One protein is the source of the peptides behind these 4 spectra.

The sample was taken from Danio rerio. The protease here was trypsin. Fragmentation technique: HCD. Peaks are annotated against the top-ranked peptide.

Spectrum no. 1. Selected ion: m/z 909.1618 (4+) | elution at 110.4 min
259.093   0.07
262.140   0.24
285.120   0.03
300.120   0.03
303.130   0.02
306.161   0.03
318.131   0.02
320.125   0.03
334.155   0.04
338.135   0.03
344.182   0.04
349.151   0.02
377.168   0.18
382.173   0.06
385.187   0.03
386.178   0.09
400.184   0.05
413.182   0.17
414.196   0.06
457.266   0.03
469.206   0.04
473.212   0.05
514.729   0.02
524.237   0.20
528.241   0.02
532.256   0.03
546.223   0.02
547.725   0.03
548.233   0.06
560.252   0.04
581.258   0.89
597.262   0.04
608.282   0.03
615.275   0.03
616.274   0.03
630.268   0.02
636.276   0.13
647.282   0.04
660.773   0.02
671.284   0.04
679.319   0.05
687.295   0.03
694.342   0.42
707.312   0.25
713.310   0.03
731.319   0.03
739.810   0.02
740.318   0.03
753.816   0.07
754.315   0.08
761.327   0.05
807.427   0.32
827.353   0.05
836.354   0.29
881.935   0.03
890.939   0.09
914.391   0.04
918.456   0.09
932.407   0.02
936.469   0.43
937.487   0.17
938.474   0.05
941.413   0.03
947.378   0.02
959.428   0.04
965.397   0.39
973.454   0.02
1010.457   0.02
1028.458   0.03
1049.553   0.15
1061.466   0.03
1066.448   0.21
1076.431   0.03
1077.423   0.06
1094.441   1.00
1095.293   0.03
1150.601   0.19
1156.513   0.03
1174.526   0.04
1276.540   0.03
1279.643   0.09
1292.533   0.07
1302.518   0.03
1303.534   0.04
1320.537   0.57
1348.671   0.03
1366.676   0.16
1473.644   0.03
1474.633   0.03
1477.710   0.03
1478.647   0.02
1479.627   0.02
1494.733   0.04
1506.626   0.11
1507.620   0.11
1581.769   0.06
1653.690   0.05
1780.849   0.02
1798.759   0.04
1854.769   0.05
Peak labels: 1094.441 b9 | 581.258 y5 | 1320.537 b11 | 936.469 y8 | 694.342 y6 | 965.397 b8 | 807.427 y7 | 836.354 b7 | 707.312 b6 | 262.140 y2 | 1066.448 a9 | 524.237 y4 | 1150.601 y10 | 377.168 y3 | 413.182 PEW internal | 1366.676 y12 | 1049.553 y9 | 636.276 b5 | 1507.620 b12+i | 1506.626 b12 | 1279.643 y11 | 918.456 y8-18 | 386.178 b3 | 754.315 b12^2+i | 753.816 b12^2 | 259.093 EE internal | 1077.423 b9-17 | 1581.769 y14 | 679.319 a6 | 1653.690 b13 | 473.212 b4 | 1854.769 b16 | 827.353 b13^2 | 560.252 PEWF internal | 1494.733 y13 | 334.155 WF internal | 647.282 PEWFS internal | 344.182 ETI internal | 1302.518 b11-18 | 1477.710 y13-17 | 300.120 SET-18 internal | 1348.671 y12-18 | 608.282 a5 | 547.725 b9^2 | 285.120 SQS-18 internal | 306.161 WF-28 internal | 320.125 GFD internal | 1076.431 b9-18 | 457.266 TIEL internal | 318.131 SET internal | 349.151 FSGG internal | 303.130 SQS internal | 660.773 b11^2
Interpretation: RNDSYAEEEPEWFSGGPTSQSETIELIGFDDK
Chance of being right: 0.99

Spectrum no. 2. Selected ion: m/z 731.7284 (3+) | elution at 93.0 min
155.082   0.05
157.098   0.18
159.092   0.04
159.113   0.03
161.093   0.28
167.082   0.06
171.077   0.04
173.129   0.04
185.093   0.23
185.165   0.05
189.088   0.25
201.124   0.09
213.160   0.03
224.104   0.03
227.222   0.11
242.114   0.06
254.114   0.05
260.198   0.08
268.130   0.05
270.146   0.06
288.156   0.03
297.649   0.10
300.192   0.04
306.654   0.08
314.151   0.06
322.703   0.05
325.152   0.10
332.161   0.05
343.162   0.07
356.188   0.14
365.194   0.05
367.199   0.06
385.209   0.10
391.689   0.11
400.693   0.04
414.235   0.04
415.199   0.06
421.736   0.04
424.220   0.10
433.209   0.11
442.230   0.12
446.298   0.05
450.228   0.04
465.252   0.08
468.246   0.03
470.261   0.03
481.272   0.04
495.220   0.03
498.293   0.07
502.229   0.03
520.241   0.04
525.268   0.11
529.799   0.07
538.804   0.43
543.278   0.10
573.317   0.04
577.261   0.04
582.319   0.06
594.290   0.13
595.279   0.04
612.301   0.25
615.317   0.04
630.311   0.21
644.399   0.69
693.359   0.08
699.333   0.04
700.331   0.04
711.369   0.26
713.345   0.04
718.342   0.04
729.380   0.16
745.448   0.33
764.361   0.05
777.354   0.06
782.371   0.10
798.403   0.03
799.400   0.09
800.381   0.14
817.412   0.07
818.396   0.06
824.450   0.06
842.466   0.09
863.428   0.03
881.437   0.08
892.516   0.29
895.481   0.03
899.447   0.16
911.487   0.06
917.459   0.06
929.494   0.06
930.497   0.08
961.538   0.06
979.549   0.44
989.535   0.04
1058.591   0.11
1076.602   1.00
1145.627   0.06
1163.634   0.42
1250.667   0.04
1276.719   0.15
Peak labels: 1076.602 y10 | 644.399 y6 | 979.549 y9 | 538.804 y10^2 | 1163.634 y11 | 745.448 y7 | 892.516 y8 | 161.093 a2 | 612.301 b7-18 | 189.088 b2 | 185.093 SP internal | 630.311 b7 | 157.098 SP-28 internal | 899.447 b10-18 | 1276.719 y12 | 800.381 b9-18 | 442.230 PGSTV internal | 1058.591 y10-18 | 433.209 PSFT internal | 325.152 b4-18 | 385.209 LSPS internal | 543.278 PGSTVT internal | 201.124 TV internal | 260.198 y2 | 343.162 b4 | 498.293 PTSVI internal | 529.799 y10-18^2 | 270.146 STV-18 internal | 582.319 y11^2 | 1145.627 y11-18 | 242.114 SPG internal | 167.082 SP-18 internal | 818.396 b9 | 314.151 PSF-18 internal | 917.459 b10 | 961.538 y9-18 | 155.082 PG internal | 185.165 VL-28 internal | 322.703 y6^2 | 332.161 PSF internal | 446.298 y4 | 268.130 b3-18 | 713.345 b8-18 | 481.272 y9-18^2 | 300.192 SVL internal | 173.129 TV-28 internal | 573.317 y11-18^2 | 171.077 b2-18 | 224.104 SPG-18 internal | 213.160 VL internal | 288.156 STV internal
Interpretation: TSPGSTVTSVLSPSFTPTSVIK
Chance of being right: 0.99

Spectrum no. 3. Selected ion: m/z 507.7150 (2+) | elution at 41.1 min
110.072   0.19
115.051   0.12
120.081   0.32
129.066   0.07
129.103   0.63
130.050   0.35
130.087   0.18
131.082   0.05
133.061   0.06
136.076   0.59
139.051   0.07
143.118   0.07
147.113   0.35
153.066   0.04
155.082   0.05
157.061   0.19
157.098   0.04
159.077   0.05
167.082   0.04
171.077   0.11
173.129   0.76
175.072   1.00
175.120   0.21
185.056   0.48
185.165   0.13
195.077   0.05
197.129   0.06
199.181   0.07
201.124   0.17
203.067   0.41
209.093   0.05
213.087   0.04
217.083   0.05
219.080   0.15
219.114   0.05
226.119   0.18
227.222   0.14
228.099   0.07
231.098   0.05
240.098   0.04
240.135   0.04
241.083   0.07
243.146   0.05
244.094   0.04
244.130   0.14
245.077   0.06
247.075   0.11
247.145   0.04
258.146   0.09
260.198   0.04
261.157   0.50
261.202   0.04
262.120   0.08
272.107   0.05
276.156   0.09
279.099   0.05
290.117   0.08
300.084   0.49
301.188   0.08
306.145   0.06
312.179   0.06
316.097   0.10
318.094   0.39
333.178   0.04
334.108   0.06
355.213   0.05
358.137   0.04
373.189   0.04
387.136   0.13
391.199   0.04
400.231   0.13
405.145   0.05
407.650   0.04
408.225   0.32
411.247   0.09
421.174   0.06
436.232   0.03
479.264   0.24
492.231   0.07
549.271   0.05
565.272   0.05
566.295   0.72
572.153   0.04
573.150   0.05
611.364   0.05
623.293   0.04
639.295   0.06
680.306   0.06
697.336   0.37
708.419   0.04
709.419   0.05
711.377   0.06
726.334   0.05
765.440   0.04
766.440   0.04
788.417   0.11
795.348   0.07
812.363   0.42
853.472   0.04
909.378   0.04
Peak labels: 175.072 a2 | 566.295 y5 | 129.103 y1-18 | 261.157 y2 | 300.084 b3-18 | 185.056 b2-18 | 812.363 y7 | 203.067 b2 | 318.094 b3 | 697.336 y6 | 147.113 y1 | 408.225 y3 | 120.081 F immonium | 479.264 y4 | 130.087 y1-17 | 219.080 MS internal | 244.130 y2-17 | 247.075 DM internal | 316.097 SDM-18 internal | 262.120 FN internal | 290.117 MSA internal | 306.145 SAF internal | 334.108 SDM internal | 680.306 y6-17 | 272.107 MSA-18 internal | 405.145 DMSA internal | 243.146 y2-18 | 131.082 SA-28 internal | 219.114 AF internal | 549.271 y5-17 | 159.077 SA internal | 391.199 y3-17 | 240.135 y4^2
Interpretation: DSDMSAFNK
Chance of being right: 0.99

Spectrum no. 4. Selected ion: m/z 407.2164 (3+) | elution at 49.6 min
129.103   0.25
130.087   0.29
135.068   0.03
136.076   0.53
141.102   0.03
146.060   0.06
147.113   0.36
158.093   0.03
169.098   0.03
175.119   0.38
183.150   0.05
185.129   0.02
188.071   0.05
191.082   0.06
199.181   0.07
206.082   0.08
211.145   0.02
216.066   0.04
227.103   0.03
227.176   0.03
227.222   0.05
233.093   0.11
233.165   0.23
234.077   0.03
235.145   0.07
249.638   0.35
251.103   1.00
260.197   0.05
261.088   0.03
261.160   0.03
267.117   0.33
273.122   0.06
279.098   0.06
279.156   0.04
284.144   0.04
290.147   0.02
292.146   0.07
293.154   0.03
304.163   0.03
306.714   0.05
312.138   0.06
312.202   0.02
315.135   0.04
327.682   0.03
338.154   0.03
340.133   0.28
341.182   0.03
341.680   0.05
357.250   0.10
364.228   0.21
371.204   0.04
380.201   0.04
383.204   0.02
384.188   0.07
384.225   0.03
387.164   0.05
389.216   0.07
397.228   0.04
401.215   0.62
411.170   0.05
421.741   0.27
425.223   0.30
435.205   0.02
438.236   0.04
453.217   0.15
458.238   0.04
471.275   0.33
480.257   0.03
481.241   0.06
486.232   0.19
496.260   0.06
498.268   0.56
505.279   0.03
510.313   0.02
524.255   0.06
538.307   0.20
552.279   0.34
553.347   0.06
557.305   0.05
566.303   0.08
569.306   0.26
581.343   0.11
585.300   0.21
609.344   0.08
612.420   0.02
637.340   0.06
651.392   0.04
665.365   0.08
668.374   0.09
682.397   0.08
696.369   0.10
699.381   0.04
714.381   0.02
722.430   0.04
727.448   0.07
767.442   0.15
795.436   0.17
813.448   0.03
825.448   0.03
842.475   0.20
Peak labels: 251.103 a2 | 401.215 p-18^3 | 136.076 Y immonium | 147.113 y1 | 471.275 y8^2 | 130.087 y1-17 | 421.741 y7^2 | 129.103 y1-18 | 364.228 y6^2 | 842.475 y7 | 486.232 VDDR internal | 357.250 y3 | 727.448 y6 | 279.098 b2 | 387.164 DDR internal | 306.714 y5^2 | 260.197 y2 | 371.204 DRV internal | 261.088 b2-18 | 825.448 y7-17 | 612.420 y5
Interpretation: DYVDDRVPLK
Chance of being right: 0.99

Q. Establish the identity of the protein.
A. Eukaryotic translation initiation factor 4E transporter isoform X1 (eif4enif1, A0AC58JRD3).

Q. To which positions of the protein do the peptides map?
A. DYVDDRVPLK (81-90), RNDSYAEEEPEWFSGGPTSQSETIELIGFDDK (200-231), DSDMSAFNK (473-481), TSPGSTVTSVLSPSFTPTSVIK (657-678).

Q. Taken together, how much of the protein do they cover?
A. Residue count: 73 covered of 944 total (8%).